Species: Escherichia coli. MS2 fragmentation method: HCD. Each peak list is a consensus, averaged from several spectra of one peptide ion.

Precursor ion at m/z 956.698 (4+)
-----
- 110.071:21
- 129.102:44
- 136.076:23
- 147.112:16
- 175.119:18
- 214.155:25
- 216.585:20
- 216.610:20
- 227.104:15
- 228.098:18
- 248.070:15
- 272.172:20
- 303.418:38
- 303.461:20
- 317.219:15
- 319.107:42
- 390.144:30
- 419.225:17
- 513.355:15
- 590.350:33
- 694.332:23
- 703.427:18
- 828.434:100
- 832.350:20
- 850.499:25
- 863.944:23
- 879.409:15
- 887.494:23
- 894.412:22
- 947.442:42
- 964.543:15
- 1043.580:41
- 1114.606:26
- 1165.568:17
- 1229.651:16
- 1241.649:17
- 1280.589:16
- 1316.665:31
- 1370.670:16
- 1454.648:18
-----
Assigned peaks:
110.071	H immonium
129.102	y1-H2O
136.076	Y immonium
147.112	y1
272.172	a3
317.219	y3
590.350	y6
703.427	y7
850.499	y8
879.409	b8
964.543	y9
1241.649	y11
1370.670	y12
Call: KGNTSLYDHNDNTSDYSKN(+0.98)GAGIENYNFITTAGLK
Posterior probability: 30%
Also possible: KGNTSLYDHNDN(+0.98)TSDYSKNGAGIENYNFITTAGLK 25%; KGNTSLYDHN(+0.98)DNTSDYSKNGAGIENYNFITTAGLK 25%; KGN(+0.98)TSLYDHNDNTSDYSKNGAGIENYNFITTAGLK 5%
Positional isomers that this scan does not fully resolve.